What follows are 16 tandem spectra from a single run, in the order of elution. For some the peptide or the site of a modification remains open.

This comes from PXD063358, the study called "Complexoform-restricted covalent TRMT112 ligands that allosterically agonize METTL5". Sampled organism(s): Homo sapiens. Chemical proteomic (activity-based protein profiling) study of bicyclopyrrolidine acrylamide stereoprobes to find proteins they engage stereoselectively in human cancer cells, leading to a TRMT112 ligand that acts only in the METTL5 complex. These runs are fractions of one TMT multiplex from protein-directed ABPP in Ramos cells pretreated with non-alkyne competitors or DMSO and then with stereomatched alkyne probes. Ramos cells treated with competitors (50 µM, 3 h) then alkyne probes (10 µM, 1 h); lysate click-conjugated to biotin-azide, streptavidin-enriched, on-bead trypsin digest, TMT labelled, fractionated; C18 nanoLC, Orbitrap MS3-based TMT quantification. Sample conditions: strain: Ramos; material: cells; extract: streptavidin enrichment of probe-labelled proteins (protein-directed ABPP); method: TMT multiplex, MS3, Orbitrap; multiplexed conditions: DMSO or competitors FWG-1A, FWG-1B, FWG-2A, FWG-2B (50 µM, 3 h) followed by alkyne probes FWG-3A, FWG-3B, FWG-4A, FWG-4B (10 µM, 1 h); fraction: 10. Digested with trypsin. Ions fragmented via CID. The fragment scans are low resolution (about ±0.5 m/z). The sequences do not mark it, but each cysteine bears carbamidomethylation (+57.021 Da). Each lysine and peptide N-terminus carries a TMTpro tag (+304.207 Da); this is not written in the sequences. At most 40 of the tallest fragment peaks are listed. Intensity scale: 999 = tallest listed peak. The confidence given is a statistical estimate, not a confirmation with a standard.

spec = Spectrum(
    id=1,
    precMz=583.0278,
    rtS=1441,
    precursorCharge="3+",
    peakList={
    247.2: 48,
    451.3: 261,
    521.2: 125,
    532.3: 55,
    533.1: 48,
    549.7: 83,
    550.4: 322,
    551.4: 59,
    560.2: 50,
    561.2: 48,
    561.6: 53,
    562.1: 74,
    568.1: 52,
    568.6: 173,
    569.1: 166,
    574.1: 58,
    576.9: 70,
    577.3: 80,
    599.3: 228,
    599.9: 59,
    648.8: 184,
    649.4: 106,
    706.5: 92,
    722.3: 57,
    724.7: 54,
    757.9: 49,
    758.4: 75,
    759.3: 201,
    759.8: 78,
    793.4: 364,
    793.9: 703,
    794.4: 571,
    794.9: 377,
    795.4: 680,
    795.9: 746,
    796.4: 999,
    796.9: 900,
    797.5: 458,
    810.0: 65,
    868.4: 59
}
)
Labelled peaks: 451.3 y1+ +K, 550.4 y2+ +V, 649.4 y3+ +V, 706.5 y4+ +G, 521.2 b4++, 549.7 b5++ +G, 599.3 b6++ +V, 648.8 b7++ +V, 532.3 y2-H2O+, 796.4 a2+, 577.3 prec-H2O+++, 551.4 y2+ 13C
Likeliest peptide: SKGCGVVK
Confidence in the match: 0.99
Elemental formula: C58[13C]21H138N14[15N]6O20S
Monoisotopic mass: 1746.0644 Da
Neutral mass: 1746.062 Da

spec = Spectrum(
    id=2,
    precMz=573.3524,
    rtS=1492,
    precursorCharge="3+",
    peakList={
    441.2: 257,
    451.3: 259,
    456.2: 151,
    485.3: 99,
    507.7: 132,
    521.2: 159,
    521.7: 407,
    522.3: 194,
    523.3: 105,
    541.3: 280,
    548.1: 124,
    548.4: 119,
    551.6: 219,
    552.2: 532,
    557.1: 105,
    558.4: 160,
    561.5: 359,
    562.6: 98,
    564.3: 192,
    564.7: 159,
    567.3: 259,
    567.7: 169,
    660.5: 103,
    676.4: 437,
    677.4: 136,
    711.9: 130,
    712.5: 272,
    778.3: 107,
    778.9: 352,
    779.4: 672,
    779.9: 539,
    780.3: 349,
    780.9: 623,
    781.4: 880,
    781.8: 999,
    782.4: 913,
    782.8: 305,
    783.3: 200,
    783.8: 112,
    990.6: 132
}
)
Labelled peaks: 451.3 y1+ +K, 676.4 y3+ +PQ, 521.7 b4++, 561.5 b5-H2O++ or y2-H2O+, 567.7 prec-H2O+++, 677.4 y3+ 13C
Likeliest peptide: KSSMPQK
Confidence in the match: 0.90
Elemental formula: C57[13C]21H135N13[15N]6O20S
Monoisotopic mass: 1717.0378 Da
Neutral mass: 1717.035 Da

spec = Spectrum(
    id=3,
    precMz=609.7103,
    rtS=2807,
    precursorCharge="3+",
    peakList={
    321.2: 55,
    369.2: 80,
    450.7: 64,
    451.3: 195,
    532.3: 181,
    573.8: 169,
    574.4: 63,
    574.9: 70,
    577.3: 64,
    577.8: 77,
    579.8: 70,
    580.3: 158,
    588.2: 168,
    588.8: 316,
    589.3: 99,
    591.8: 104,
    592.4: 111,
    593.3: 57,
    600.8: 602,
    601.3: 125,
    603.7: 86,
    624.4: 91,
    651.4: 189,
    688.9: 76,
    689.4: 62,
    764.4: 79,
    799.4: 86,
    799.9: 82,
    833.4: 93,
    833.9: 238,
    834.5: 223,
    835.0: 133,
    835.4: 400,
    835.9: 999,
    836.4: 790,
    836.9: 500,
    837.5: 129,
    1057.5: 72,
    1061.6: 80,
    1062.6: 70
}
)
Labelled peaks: 451.3 y1+ +K, 580.3 y2+ +E, 651.4 y3+ +A, 764.4 y4+ +L, 369.2 b1++ +K, 450.7 b2++ +Y, 532.3 b3++ +Y, 588.8 b4++ +L, 624.4 b5++ +A, 688.9 b6++ +E, 579.8 b4-H2O++, 603.7 prec-H2O+++
Likeliest peptide: KYYLAEK
Confidence in the match: 0.99
Elemental formula: C68[13C]21H142N12[15N]6O21
Monoisotopic mass: 1826.1124 Da
Neutral mass: 1826.109 Da

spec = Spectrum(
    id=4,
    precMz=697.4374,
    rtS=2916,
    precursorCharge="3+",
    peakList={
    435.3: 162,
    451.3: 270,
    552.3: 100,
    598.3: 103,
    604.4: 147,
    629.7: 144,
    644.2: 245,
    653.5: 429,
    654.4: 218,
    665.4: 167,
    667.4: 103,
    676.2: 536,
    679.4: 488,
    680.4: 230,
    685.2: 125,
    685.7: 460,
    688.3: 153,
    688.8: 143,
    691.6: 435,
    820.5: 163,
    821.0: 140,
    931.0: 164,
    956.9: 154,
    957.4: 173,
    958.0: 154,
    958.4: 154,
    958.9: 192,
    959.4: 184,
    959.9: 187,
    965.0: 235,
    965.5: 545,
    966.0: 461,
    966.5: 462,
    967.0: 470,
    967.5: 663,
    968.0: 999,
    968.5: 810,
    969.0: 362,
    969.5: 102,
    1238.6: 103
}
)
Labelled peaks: 451.3 y1+ +K, 820.5 b11++, 604.4 b3+ or b10++, 691.6 prec-H2O+++
Likeliest peptide: SLVTSSSGALKK
Confidence in the match: 0.90
Elemental formula: C74[13C]21H167N17[15N]6O27
Monoisotopic mass: 2089.2928 Da
Neutral mass: 2089.290 Da

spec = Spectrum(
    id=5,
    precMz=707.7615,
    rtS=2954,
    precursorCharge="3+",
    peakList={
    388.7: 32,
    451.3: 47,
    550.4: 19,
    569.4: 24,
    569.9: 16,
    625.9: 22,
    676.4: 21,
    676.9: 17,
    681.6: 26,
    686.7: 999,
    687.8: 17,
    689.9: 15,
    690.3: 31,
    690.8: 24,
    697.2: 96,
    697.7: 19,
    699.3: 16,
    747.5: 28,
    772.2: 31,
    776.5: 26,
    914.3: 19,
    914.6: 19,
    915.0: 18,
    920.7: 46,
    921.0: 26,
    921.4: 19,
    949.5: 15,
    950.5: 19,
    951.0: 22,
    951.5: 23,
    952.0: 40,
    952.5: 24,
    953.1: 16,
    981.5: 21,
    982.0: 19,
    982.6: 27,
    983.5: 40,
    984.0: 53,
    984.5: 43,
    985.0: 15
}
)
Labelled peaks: 984.5 y8+, 569.4 b5++, 625.9 b6++ +I, 920.7 b3-NH3+
Likeliest peptide: KVTTVIQNPM[Oxidation]PIR
Confidence in the match: 0.90
Elemental formula: C82[13C]14H167N21[15N]4O25S
Monoisotopic mass: 2120.2637 Da
Neutral mass: 2120.263 Da

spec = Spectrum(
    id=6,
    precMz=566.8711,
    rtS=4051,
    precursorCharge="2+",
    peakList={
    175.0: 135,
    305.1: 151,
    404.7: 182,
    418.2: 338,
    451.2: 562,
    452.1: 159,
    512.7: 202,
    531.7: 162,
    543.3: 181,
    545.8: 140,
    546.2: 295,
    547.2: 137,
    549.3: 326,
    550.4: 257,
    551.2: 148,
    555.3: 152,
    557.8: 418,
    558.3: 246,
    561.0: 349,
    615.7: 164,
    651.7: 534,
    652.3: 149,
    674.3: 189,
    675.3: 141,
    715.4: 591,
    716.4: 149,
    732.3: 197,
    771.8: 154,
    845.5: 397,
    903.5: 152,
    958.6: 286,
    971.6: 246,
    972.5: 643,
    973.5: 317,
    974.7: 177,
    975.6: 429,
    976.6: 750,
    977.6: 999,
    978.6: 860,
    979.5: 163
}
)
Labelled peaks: 175.0 y1+ +R, 715.4 y7+, 418.2 b1+ +L, 546.2 b3+ +GA, 732.3 b5+ +SV, 845.5 b6+ +L, 958.6 b7+ +L, 557.8 prec-H2O++, 547.2 b3+ 13C, 716.4 y7+ 13C
Likeliest peptide: LGASVLLR
Confidence in the match: 0.95
Elemental formula: C45[13C]7H94N12[15N]2O13
Monoisotopic mass: 1131.7300 Da
Neutral mass: 1131.728 Da

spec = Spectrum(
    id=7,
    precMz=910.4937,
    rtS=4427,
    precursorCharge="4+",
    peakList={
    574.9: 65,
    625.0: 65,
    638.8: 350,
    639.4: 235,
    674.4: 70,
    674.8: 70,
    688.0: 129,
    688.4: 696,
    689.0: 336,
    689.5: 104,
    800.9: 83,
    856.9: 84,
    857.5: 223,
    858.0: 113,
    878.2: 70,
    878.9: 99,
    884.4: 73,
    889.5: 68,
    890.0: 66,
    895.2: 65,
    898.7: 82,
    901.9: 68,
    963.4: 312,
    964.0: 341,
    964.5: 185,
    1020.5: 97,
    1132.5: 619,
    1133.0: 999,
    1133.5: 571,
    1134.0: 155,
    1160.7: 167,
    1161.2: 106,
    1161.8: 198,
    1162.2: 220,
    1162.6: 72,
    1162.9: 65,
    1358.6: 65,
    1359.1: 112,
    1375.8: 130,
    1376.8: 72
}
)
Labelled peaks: 964.0 y18++, 1133.0 y21++ +PQL, 1359.1 y26++, 1020.5 b3+ +KWP, 574.9 b4++ +Q, 638.8 b6++ +GA, 1375.8 b7+ +V, 688.4 b7++, 800.9 b9++ +PQ, 857.5 b10++ or y16-H2O++, 1376.8 b7+ 13C
Likeliest peptide: KWPQGAVPQLPPSAPATSEMTTTPERPR
Confidence in the match: 0.90
Elemental formula: C149[13C]14H262N40[15N]4O47S
Monoisotopic mass: 3637.9536 Da
Neutral mass: 3637.946 Da

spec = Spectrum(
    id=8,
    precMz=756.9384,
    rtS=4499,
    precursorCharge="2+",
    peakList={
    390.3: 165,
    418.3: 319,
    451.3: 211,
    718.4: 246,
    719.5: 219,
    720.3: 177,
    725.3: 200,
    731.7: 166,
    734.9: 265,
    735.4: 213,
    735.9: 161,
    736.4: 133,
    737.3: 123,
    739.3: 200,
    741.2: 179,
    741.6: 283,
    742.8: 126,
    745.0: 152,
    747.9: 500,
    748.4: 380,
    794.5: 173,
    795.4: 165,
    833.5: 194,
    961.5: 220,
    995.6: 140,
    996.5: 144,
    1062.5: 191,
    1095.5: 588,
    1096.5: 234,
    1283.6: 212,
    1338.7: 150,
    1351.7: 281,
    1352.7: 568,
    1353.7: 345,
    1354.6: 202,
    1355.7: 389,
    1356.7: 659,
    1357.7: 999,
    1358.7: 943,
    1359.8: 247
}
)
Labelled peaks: 451.3 y3+ +YIR, 1095.5 y9+, 418.3 b1+ +L, 833.5 b5+, 961.5 b6+ +Q, 1062.5 b7+ +T, 1338.7 b9+ +YI, 390.3 a1+, 747.9 prec-H2O++, 1096.5 y9+ 13C
Likeliest peptide: LSNTLQTYIR
Confidence in the match: 0.99
Elemental formula: C61[13C]7H114N16[15N]2O20
Monoisotopic mass: 1511.8632 Da
Neutral mass: 1511.862 Da

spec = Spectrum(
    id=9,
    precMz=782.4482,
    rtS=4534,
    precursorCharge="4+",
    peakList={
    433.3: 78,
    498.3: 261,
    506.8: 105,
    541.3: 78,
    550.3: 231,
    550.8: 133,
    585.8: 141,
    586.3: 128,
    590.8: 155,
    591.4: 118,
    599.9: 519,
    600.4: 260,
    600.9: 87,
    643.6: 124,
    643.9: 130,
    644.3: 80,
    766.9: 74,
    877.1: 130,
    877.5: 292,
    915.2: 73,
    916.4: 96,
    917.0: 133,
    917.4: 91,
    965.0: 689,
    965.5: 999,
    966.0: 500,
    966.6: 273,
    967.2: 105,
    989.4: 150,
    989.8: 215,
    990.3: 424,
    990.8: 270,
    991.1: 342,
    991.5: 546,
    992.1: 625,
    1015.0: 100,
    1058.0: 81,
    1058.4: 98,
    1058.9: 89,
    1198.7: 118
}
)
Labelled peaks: 498.3 y4+, 965.5 y9+, 917.0 y17++, 965.0 y18++ +P, 643.9 y18+++, 1015.0 y19++ +V, 1058.4 y20++ +S, 433.3 b2++ +KQ, 506.8 b3++ +F, 550.3 b4++ +S, 1198.7 b5+ +V, 599.9 b5++, 915.2 b20+++, 541.3 b4-H2O++
Likeliest peptide: KQFSVPPAPTRPSCPAVAEIPLR
Confidence in the match: 0.90
Elemental formula: C129[13C]14H234N34[15N]4O37S
Monoisotopic mass: 3125.7669 Da
Neutral mass: 3125.764 Da

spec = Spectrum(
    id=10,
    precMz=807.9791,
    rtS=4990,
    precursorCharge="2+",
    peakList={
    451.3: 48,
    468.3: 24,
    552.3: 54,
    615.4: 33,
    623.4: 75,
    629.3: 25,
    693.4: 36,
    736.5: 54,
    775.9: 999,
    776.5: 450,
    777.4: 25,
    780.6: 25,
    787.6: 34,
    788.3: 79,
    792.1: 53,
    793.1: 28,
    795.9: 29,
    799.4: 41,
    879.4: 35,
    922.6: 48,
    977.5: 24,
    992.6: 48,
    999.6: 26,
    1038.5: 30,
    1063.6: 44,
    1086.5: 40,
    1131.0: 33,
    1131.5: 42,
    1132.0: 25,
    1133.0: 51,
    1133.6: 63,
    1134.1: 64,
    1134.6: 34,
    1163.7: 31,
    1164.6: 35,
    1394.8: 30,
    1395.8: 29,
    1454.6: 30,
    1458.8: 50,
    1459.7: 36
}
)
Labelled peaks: 451.3 y1+ +K, 552.3 y2+ +T, 623.4 y3+ +A, 736.5 y4+ +L, 922.6 y5+ +W, 1163.7 y7+ +LQ, 693.4 b3+ +M[Oxidation]LQ, 879.4 b4+ +W, 992.6 b5+ +L, 1063.6 b6+ +A, 1164.6 b7+ +T
Likeliest peptide: M[Oxidation]LQWLATK
Confidence in the match: 0.90
Elemental formula: C62[13C]14H125N13[15N]4O18S
Monoisotopic mass: 1613.9460 Da
Neutral mass: 1613.944 Da

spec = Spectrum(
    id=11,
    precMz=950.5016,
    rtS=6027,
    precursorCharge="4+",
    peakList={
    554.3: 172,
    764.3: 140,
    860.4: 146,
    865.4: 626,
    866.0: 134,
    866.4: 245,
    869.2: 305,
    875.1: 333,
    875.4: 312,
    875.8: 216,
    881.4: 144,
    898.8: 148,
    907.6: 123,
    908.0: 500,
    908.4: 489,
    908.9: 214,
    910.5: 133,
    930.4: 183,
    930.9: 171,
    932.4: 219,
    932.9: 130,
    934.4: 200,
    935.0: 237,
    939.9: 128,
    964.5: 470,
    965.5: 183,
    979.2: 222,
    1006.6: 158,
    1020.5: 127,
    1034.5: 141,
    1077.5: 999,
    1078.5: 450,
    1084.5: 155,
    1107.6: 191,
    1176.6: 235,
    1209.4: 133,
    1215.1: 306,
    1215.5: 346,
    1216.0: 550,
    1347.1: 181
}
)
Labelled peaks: 764.3 y7+, 865.4 y8+ +T, 964.5 y9+ +V, 1077.5 y10+ +I, 1176.6 y11+ +V, 881.4 y16++, 1347.1 y21++, 1107.6 b7+, 554.3 b7++, 1084.5 b13++, 875.1 b17+++, 908.4 b18+++ +V, 965.5 y9+ 13C, 1078.5 y10+ 13C
Likeliest peptide: VNYQANIWALKEEGCTHVIVTTACGSLR
Confidence in the match: 0.90
Elemental formula: C154[13C]14H270N42[15N]4O49S2
Monoisotopic mass: 3797.9842 Da
Neutral mass: 3797.977 Da

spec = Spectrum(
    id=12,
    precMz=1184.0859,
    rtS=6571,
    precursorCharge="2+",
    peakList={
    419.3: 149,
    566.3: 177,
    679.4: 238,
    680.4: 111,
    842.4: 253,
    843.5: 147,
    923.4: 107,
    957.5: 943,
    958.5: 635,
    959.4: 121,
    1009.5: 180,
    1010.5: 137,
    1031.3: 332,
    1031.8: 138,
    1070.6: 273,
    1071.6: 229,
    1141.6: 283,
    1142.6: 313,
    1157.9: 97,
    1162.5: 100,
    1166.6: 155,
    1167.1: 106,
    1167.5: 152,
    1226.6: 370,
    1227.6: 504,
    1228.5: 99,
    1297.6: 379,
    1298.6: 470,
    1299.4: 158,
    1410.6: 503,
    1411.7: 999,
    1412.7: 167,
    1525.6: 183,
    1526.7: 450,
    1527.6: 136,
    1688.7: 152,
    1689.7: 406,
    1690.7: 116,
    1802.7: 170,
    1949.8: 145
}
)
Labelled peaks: 1009.5 y9+, 1226.6 y11+ +GC, 1297.6 y12+ +A, 1410.6 y13+ +I, 1525.6 y14+ +D, 1688.7 y15+ +Y, 419.3 b1+ +N, 566.3 b2+ +F, 679.4 b3+ +L, 842.4 b4+ +Y, 957.5 b5+ +D, 1070.6 b6+ +I, 1141.6 b7+ +A, 680.4 b3+ 13C, 843.5 b4+ 13C, 958.5 b5+ 13C, 1010.5 y9+ 13C, 1071.6 b6+ 13C
Likeliest peptide: NFLYDIAGCSGTFTVQNR
Confidence in the match: 0.90
Elemental formula: C98[13C]7H160N26[15N]2O32S
Monoisotopic mass: 2366.1650 Da
Neutral mass: 2366.157 Da

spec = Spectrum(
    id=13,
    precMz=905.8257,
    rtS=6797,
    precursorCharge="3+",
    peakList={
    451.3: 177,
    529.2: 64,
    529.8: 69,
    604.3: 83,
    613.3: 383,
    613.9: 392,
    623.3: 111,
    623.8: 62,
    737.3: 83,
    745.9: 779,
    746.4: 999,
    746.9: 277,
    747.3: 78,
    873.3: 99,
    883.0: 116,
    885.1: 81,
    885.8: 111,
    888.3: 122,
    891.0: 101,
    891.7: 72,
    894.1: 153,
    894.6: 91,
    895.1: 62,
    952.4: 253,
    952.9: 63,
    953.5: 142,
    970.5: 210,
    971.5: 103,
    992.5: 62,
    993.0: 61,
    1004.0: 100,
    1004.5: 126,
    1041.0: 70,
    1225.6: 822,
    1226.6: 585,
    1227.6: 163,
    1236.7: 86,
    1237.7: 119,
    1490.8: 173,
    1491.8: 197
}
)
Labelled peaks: 451.3 y1+ +K, 970.5 y5+, 529.8 y6++ +S, 1225.6 y8+ +PA, 613.3 y8++, 883.0 y13++, 604.3 b3+ +SVL, 952.4 b6+ +CST, 1490.8 b11+, 745.9 b11++, 623.3 b9-H2O++, 737.3 b11-H2O++ or b11-NH3++, 971.5 y5+ 13C, 1226.6 y8+ 13C, 1491.8 b11+ 13C
Likeliest peptide: SVLCSTPTINIPASPFM[Oxidation]QK
Confidence in the match: 0.90
Elemental formula: C108[13C]14H201N25[15N]4O35S2
Monoisotopic mass: 2714.4632 Da
Neutral mass: 2714.455 Da

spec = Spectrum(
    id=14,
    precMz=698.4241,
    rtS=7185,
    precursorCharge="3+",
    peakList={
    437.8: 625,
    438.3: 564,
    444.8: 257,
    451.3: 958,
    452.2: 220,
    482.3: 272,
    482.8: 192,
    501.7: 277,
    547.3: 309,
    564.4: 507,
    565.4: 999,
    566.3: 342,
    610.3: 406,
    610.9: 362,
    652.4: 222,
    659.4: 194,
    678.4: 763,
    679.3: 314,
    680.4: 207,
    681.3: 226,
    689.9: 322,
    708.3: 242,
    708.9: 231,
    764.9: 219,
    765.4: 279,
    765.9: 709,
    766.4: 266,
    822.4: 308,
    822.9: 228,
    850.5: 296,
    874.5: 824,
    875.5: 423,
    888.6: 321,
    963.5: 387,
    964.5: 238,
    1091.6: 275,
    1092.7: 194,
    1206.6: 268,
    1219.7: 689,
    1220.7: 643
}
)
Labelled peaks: 451.3 y1+ +K, 565.4 y2+ +N, 874.5 y5+ +PVL, 437.8 y5++, 501.7 y6++ +Q, 850.5 b5+, 963.5 b6+ +L, 482.3 b6++, 1091.6 b7+ +Q, 1219.7 b8+ +Q, 610.3 b8++, 764.9 b11++ +PVL, 822.4 b12++ +N, 547.3 y2-H2O+, 678.4 y3+ or b3+, 708.3 y10++ or b10++, 452.2 y1+ 13C, 566.3 y2+ 13C, 875.5 y5+ 13C, 964.5 b6+ 13C, 1092.7 b7+ 13C, 1220.7 b8+ 13C
Likeliest peptide: LLFDGLQQPVLNK
Confidence in the match: 0.99
Elemental formula: C85[13C]14H163N19[15N]4O25
Monoisotopic mass: 2092.2542 Da
Neutral mass: 2092.250 Da

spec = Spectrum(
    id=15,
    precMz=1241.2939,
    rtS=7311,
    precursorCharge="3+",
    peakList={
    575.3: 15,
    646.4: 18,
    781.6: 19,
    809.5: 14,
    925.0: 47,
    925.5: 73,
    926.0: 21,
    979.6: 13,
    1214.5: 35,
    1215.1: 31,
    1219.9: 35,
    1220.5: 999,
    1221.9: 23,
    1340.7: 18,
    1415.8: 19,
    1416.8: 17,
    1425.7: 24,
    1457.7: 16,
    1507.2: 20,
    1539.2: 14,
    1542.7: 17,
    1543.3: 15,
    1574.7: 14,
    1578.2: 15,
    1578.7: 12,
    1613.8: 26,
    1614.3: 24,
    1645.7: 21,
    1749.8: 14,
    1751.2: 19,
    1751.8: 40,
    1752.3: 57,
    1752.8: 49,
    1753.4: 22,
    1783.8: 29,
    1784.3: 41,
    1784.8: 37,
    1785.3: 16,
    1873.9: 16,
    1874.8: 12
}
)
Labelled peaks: 925.0 y15++, 1220.5 y21++, 1645.7 y30++, 809.5 b5+, 979.6 b7+ +GL, 1873.9 b16+, 1507.2 b25++, 1874.8 b16+ 13C
Likeliest peptide: QAAAYGLGVM[Oxidation]AQYGGDNYRPFCTEALPLLVR
Confidence in the match: 0.90
Elemental formula: C160[13C]7H258N42[15N]2O48S2
Monoisotopic mass: 3720.8717 Da
Neutral mass: 3720.860 Da

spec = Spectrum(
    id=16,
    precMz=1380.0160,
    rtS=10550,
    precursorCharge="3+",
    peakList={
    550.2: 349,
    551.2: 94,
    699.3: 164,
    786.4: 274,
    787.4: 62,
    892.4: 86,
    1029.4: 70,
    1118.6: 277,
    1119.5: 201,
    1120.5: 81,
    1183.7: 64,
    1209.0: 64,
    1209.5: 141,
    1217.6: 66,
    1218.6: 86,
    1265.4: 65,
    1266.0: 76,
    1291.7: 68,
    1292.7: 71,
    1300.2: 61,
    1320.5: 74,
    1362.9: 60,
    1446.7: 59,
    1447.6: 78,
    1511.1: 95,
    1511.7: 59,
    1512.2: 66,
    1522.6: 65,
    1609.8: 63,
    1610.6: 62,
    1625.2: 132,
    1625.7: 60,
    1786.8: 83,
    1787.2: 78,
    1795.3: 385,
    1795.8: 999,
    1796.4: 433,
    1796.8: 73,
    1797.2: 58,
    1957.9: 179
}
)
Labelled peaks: 550.2 y4+, 1118.6 y9+, 1217.6 y10+ +V, 1522.6 y13+ +SAF, 1609.8 y14+ +S, 892.4 b6+, 1209.0 b19++, 1511.1 b25++, 1795.3 b30++, 1795.8 y31-H2O++, 551.2 y4+ 13C, 1119.5 y9+ 13C, 1610.6 y14+ 13C
Likeliest peptide: AGPSM[Oxidation]QQDFYTVEDLATQLLSSAFVNLNNIPDYR
Confidence in the match: 0.60
Neutral mass: 4137.026 Da